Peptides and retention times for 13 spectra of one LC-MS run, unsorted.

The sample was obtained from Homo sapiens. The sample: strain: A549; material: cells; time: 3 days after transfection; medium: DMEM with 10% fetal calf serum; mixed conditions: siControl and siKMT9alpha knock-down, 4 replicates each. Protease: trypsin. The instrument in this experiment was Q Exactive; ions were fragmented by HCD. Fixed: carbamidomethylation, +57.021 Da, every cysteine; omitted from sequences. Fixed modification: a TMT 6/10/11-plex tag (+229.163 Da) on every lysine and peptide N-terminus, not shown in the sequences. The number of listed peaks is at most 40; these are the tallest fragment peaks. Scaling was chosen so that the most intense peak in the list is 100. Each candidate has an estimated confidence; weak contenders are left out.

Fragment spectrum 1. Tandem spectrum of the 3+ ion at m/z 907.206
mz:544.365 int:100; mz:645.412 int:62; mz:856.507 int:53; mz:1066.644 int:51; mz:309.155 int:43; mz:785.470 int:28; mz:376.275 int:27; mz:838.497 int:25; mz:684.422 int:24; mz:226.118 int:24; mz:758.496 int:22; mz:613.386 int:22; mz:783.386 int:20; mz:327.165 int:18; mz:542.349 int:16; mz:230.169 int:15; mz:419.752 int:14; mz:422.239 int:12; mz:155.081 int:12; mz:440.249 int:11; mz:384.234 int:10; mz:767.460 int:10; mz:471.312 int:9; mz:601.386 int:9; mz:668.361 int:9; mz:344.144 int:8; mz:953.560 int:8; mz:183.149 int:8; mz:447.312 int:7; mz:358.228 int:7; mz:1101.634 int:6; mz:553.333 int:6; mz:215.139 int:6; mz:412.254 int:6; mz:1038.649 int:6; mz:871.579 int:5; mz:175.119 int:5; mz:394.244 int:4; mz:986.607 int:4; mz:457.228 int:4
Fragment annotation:
y1	376.275
y2	447.312
y3	544.365
y4	645.412
y5	758.496
y6	871.579
y7	986.607
y8	1101.634
b1	358.228
b2	471.312
b3	542.349
b4	613.386
b5	684.422
b6	785.470
b7	856.507
b8	953.560
b9	1066.644
b6-H2O	767.460
b7-H2O	838.497
a9	1038.649
internal PG	155.081
internal TL	215.139
internal PGA	226.118
internal PGAT	327.165
internal LDD	344.144
internal PGATL	440.249
internal LLDD	457.228
internal PGATLL	553.333
whole tag	230.169
Sequence: QLAAATAPIPGATLLDDLITPAK
How sure: very strong, 99%
Other contenders: none
Elution time: 69.8 minutes

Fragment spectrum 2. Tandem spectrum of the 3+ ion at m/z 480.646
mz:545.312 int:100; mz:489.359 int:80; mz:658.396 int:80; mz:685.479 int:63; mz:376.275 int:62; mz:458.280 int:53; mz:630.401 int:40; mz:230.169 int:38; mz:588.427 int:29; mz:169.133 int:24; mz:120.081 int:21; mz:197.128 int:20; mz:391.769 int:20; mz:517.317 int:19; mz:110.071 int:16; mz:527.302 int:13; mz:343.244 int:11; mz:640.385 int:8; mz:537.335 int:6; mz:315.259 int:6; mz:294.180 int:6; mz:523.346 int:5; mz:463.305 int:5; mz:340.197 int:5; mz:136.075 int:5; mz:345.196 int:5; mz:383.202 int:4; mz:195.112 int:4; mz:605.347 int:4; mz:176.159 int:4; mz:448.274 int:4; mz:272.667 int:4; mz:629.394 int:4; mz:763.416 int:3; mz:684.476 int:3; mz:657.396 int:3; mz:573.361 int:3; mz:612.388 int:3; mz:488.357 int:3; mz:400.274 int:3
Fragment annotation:
y1	376.275
y2	489.359
y3	588.427
y4	685.479
y4(2+)	343.244
y5(2+)	391.769
b2	458.280
b3	545.312
b4	658.396
b3-H2O	527.302
b4-H2O	640.385
a1	315.259
a3	517.317
a4	630.401
internal PV-CO	169.133
internal PP	195.112
internal PV	197.128
internal PPV	294.180
whole tag	230.169
Sequence: LDSLPPVIK
How sure: very strong, 99%
Other contenders: none
Elution time: 56.5 minutes

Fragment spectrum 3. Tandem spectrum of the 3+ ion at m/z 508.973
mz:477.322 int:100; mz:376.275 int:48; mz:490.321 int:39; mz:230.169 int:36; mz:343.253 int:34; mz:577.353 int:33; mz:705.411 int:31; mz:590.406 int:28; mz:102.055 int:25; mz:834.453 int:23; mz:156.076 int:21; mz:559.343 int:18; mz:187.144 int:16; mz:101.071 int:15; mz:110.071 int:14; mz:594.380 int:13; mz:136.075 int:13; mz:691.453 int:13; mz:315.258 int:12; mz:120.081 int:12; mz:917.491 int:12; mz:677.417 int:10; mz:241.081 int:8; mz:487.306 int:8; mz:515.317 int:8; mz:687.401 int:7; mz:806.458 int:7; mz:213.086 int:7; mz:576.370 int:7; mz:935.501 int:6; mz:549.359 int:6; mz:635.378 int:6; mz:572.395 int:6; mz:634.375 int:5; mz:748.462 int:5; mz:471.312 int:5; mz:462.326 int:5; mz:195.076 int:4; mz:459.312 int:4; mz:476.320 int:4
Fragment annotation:
y1	376.275
y2	477.322
y3	590.406
y4	691.453
b1	343.253
b2	490.321
b3	577.353
b4	705.411
b5	834.453
b6	935.501
y2-H2O	459.312
y3-H2O	572.395
b3-H2O	559.343
b4-H2O	687.401
b6-H2O	917.491
a1	315.258
a2	462.326
a3	549.359
a4	677.417
a5	806.458
imm(Q)	101.071
imm(E)	102.055
imm(F)	120.081
whole tag	230.169
Sequence: IFSQETLTK
How sure: very strong, 99%
Other contenders: none
Elution time: 48.3 minutes

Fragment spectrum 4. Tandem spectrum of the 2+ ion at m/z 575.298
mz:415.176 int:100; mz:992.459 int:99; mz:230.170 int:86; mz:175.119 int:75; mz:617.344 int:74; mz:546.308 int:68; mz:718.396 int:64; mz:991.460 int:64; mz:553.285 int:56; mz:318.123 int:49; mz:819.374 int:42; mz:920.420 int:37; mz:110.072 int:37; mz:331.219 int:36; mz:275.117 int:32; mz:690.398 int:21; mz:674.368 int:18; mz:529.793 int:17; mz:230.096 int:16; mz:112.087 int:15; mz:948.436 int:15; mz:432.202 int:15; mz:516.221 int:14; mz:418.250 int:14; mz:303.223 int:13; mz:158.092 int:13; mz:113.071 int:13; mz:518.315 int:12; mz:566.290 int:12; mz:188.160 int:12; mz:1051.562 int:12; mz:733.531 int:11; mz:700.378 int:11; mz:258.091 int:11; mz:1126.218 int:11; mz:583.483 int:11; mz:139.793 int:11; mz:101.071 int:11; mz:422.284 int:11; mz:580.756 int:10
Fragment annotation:
y1	175.119
y3	432.202
y7	819.374
b1	331.219
b2	418.250
b3	546.308
b4	617.344
b5	718.396
y1-NH3	158.092
y2-NH3	318.123
y3-NH3	415.176
y4-NH3	516.221
b5-H2O	700.378
a1	303.223
a3	518.315
a5	690.398
precursor-H2O(2+)	566.290
internal PC-CO	230.096
internal PC	258.091
imm(Q)	101.071
imm(R-NH3)	112.087
whole tag	230.170
Sequence: TSQATPCR
How sure: very strong, 98%
Other contenders: none
Elution time: 10.9 minutes

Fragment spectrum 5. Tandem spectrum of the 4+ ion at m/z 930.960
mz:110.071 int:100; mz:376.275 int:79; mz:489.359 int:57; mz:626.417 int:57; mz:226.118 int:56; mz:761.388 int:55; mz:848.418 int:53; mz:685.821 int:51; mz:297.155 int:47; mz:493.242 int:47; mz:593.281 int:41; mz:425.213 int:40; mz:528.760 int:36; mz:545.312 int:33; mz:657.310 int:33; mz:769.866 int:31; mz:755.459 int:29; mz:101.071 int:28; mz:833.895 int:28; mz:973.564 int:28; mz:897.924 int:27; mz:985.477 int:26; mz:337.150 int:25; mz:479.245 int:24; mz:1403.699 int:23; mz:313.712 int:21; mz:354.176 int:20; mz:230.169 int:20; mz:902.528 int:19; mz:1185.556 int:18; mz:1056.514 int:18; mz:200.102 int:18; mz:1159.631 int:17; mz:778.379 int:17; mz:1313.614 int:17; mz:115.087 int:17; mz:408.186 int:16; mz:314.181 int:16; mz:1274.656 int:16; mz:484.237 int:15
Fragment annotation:
y1	376.275
y2	489.359
y3	626.417
y3(2+)	313.712
y4	755.459
y5	902.528
y6	973.564
y8	1159.631
y9	1274.656
y10	1403.699
b3	545.312
b5	761.388
b6	848.418
b7	985.477
b7(2+)	493.242
b8	1056.514
b8(2+)	528.760
b9	1185.556
b9(2+)	593.281
b10	1313.614
b10(2+)	657.310
b11(2+)	685.821
b13(2+)	769.866
b14(2+)	833.895
b15(2+)	897.924
b7-H2O(2+)	484.237
internal AQ	200.102
internal QP	226.118
internal PAQ	297.155
internal QQP	354.176
internal PAQQ	425.213
imm(Q)	101.071
imm(H)	110.071
whole tag	230.169
Sequence: TVDTDSHAEQGPAQQPQAQVEDADAFEHIK
How sure: very strong, 99%
Other contenders: none
Elution time: 42.0 minutes

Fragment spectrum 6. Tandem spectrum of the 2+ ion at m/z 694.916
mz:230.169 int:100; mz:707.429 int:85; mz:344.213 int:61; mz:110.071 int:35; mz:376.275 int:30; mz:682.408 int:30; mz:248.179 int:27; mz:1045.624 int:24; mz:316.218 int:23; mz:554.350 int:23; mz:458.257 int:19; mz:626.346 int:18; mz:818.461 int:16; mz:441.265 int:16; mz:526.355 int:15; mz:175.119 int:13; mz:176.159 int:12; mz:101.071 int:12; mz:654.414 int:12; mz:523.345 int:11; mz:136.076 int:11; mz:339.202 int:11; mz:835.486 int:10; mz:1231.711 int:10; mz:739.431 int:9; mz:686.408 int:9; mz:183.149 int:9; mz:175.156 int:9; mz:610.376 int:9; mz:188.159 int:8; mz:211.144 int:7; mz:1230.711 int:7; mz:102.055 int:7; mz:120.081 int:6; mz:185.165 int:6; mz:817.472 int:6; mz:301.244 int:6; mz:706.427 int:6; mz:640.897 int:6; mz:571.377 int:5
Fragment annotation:
y1	376.275
y2	523.345
y3	610.376
y4	707.429
y5	835.486
y7	1045.624
b1	344.213
b2	441.265
b3	554.350
b4	682.408
y5-H2O	817.472
y5-NH3	818.461
a1	316.218
a3	526.355
a4	654.414
precursor-NH3(2+)	686.408
internal PI-CO	183.149
internal PI	211.144
internal PIQ	339.202
imm(Q)	101.071
imm(F)	120.081
whole tag	230.169
Sequence: NPIQPSFK
How sure: very strong, 99%
Other contenders: none
Elution time: 39.9 minutes

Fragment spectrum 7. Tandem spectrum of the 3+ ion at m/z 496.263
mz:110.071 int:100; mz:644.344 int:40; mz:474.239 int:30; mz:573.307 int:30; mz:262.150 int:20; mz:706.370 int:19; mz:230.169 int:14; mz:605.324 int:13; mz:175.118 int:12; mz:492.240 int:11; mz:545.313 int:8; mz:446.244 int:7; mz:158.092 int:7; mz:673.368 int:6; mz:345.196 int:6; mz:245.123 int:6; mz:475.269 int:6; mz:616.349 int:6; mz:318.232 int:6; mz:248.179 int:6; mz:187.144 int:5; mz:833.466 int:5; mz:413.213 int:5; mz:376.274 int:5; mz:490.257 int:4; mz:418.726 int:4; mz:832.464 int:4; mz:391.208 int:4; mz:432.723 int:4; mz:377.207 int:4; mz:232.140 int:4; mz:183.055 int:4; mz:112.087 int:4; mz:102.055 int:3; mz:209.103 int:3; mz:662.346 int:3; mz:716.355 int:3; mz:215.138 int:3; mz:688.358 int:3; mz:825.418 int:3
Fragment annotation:
y1	175.118
y2	262.150
y4	492.240
y5	605.324
y6	706.370
b1	345.196
b2	474.239
b3	573.307
b4	644.344
b5(2+)	391.208
y1-NH3	158.092
y2-NH3	245.123
y6-H2O	688.358
y7-H2O	825.418
y7-H2O(2+)	413.213
b6-H2O(2+)	432.723
a2	446.244
a3	545.313
a4	616.349
precursor-H2O(3+)	490.257
internal TL-CO	187.144
internal AH	209.103
internal TL	215.138
imm(E)	102.055
imm(H)	110.071
imm(R-NH3)	112.087
whole tag	230.169
Sequence: DEVAHTLTESR
How sure: very strong, 99%
Other contenders: none
Elution time: 24.1 minutes

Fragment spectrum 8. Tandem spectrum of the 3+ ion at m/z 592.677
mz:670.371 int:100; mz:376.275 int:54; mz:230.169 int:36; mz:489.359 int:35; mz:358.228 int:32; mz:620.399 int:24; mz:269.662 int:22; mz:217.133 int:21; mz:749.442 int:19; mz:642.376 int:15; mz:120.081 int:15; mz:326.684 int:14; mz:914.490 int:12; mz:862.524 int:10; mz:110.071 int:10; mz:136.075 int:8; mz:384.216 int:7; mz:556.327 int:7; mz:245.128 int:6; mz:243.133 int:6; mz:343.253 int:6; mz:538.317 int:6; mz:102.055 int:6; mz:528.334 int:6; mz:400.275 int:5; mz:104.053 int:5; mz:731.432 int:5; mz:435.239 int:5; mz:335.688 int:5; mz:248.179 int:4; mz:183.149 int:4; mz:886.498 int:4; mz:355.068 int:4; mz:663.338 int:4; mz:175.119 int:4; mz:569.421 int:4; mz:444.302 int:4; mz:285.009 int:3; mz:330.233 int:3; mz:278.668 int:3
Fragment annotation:
y1	376.275
y2	489.359
y3	620.399
y4	749.442
y5	862.524
b1	358.228
b3	556.327
b4	670.371
b6	914.490
y4-H2O	731.432
b3-H2O	538.317
a1	330.233
a3	528.334
a4	642.376
a6	886.498
internal PF-CO	217.133
internal LE	243.133
internal PF	245.128
imm(E)	102.055
imm(M)	104.053
imm(F)	120.081
whole tag	230.169
Sequence: QPTNPFLEMIK
How sure: very strong, 99%
Other contenders: none
Elution time: 63.7 minutes

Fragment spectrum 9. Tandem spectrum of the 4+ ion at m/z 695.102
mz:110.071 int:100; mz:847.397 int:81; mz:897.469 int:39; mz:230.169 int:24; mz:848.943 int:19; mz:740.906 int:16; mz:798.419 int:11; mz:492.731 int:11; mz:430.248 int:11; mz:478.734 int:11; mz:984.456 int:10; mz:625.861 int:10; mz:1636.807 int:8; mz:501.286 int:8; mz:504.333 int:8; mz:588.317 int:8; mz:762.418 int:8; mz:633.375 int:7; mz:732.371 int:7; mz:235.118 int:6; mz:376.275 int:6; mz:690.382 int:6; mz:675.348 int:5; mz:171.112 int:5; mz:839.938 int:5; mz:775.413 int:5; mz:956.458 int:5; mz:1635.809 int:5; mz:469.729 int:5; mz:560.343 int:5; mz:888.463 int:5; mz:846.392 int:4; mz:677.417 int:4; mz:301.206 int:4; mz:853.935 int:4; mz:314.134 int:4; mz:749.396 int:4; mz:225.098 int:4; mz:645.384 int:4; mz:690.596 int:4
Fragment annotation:
y1	376.275
y2	504.333
y3	633.375
y4	762.418
y5(2+)	560.343
y6(2+)	625.861
y7(2+)	690.382
y8(2+)	740.906
y9(2+)	798.419
y10(2+)	848.943
y11(2+)	897.469
b1	301.206
b2	430.248
b3	501.286
b4	588.317
b5	675.348
b6	732.371
b7	847.397
b8	984.456
b8(2+)	492.731
y10-H2O(2+)	839.938
y11-H2O(2+)	888.463
a8	956.458
precursor-H2O(4+)	690.596
internal HP	235.118
internal PTD	314.134
imm(H)	110.071
whole tag	230.169
Sequence: AEASSGDHPTDTEMKEEQK
How sure: very strong, 99%
Other contenders: none
Elution time: 23.1 minutes

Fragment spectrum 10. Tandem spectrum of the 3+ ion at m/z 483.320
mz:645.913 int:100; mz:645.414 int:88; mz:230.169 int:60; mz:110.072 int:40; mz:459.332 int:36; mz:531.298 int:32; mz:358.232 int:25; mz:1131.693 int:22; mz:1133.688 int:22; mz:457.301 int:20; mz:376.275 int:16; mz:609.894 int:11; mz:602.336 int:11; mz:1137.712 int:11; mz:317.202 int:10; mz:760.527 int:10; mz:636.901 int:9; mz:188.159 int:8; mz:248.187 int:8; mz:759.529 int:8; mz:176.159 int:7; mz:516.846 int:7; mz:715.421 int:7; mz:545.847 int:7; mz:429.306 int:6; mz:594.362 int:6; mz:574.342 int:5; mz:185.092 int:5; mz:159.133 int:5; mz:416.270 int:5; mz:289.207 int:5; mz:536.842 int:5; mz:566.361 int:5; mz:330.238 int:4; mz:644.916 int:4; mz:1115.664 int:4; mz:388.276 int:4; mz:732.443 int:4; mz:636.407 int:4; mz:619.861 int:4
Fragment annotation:
y1	376.275
y4(2+)	459.332
y5(2+)	516.846
b1	317.202
b2	416.270
b3	531.298
b4	602.336
b5	715.421
b6(2+)	536.842
a1	289.207
a2	388.276
a4	574.342
whole tag	230.169
Sequence: SVDALKK
How sure: very strong, 99%
Other contenders: none
Elution time: 31.0 minutes

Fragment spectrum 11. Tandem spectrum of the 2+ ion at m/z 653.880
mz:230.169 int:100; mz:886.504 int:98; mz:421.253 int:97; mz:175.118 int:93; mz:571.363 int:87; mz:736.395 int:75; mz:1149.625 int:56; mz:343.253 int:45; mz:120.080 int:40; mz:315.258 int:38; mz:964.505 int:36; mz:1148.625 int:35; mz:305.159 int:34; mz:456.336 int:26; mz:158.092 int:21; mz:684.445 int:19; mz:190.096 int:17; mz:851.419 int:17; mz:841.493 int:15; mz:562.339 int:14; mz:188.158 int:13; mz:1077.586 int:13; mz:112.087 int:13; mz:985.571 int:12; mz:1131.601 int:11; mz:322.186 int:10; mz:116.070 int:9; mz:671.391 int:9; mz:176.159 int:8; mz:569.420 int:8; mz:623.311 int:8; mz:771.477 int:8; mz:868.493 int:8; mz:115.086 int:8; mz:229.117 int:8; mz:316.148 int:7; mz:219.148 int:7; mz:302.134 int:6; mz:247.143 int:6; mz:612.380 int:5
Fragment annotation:
y1	175.118
y2	322.186
y3	421.253
y5	623.311
y6	736.395
y7	851.419
y8	964.505
b1	343.253
b2	456.336
b3	571.363
b4	684.445
b5	771.477
b6	886.504
b7	985.571
y1-NH3	158.092
y2-NH3	305.159
b6-H2O	868.493
a1	315.258
internal VF-CO	219.148
internal ID	229.117
internal VF	247.143
internal SDV	302.134
internal DIS	316.148
imm(R-NH3)	112.087
imm(F)	120.080
whole tag	230.169
Sequence: IIDISDVFR
How sure: very strong, 99%
Other contenders: none
Elution time: 67.2 minutes

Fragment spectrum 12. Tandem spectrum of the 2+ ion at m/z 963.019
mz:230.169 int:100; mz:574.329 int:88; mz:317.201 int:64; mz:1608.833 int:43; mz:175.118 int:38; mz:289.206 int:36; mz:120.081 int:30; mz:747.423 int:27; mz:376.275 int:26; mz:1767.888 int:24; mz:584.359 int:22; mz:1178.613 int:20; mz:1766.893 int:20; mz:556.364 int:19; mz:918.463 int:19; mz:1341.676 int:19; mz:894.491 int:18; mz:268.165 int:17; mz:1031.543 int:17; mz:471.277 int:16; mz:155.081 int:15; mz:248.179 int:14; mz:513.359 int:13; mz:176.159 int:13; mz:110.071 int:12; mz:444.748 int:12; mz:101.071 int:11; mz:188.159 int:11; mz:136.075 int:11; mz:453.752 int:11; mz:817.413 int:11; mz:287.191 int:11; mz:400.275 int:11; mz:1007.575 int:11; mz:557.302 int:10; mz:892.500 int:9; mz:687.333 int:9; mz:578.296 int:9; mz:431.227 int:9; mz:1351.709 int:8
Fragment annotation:
y1	175.118
y5	574.329
y8	817.413
y9	918.463
y10	1031.543
y11	1178.613
y12	1341.676
y15	1608.833
b1	317.201
b3	471.277
b4	584.359
b5	747.423
b6	894.491
b7	1007.575
b11	1351.709
y5-NH3	557.302
a1	289.206
a4	556.364
internal PG	155.081
internal PGL	268.165
internal PGLY	431.227
internal PGLYF	578.296
imm(Q)	101.071
imm(F)	120.081
imm(Y)	136.075
whole tag	230.169
Sequence: SPGLYFLTAGDQGTLR
How sure: very strong, 99%
Other contenders: none
Elution time: 60.0 minutes

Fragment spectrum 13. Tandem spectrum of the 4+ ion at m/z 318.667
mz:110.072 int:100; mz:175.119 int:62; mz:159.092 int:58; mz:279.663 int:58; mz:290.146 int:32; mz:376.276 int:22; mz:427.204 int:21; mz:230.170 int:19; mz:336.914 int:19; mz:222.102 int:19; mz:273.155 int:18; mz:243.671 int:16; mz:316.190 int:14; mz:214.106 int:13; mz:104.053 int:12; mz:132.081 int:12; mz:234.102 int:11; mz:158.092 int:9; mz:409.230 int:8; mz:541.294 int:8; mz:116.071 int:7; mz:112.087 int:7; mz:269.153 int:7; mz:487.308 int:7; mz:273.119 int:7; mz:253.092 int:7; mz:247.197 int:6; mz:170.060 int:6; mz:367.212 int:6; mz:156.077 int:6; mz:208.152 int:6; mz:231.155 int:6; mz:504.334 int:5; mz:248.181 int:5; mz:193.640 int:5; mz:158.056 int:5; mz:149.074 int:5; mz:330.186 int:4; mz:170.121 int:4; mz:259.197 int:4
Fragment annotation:
y1	175.119
y2	290.146
y3	427.204
y3(2+)	214.106
b1(2+)	193.640
b3(2+)	279.663
b4(2+)	330.186
y1-NH3	158.092
y2-NH3	273.119
b3-NH3	541.294
internal HD	253.092
imm(H)	110.072
imm(R-NH3)	112.087
imm(W)	159.092
whole tag	230.170
Sequence: RGDTWHDR
How sure: very strong, 99%
Other contenders: none
Elution time: 8.7 minutes